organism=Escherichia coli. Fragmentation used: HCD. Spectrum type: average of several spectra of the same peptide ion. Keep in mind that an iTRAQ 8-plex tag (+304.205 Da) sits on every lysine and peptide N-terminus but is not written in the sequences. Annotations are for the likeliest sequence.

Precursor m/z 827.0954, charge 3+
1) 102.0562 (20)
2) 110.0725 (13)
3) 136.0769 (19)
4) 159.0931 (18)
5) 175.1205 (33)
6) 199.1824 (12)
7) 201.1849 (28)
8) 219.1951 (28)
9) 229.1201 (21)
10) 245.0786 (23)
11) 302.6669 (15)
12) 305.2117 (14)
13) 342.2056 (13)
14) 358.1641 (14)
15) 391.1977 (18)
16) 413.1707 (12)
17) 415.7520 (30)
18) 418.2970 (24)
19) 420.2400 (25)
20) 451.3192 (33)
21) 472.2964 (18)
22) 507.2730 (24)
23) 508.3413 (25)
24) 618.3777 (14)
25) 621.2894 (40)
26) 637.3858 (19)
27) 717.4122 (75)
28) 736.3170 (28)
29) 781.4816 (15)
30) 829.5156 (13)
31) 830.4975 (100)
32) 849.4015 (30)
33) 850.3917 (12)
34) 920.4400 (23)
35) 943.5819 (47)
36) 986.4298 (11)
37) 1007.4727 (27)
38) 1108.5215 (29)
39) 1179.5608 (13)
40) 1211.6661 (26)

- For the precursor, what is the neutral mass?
  2478.264 Da, which is the difference m/z − 1.00728 multiplied by 3.

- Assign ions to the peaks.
  175.1205: y1+ +R, 391.1977: y3+ +SE, 621.2894: y5+ +TE, 736.3170: y6+ +D, 849.4015: y7+ +L, 920.4400: y8+ +A, 1007.4727: y9+ +S, 1108.5215: y10+ +T, 1179.5608: y11+ +A, 420.2400: b1+ +D, 507.2730: b2+ +S, 717.4122: b4+ +PI, 830.4975: b5+ +L, 943.5819: b6+ +I, 229.1201: internal LD, 245.0786: internal DE, 342.2056: internal ILD, 358.1641: internal LDE, 102.0562: Imm-E, 305.2117: tag ion, 850.3917: y7+ 13C

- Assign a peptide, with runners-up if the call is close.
  DSPILILDEATSALDTESER, probability 99%

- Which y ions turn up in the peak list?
  y1, y3, y5, y6, y7, y8, y9, y10 and y11.

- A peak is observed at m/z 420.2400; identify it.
  The peak at m/z 420.2400 is assigned to b1+, which represents the first residue (D), charge 1+.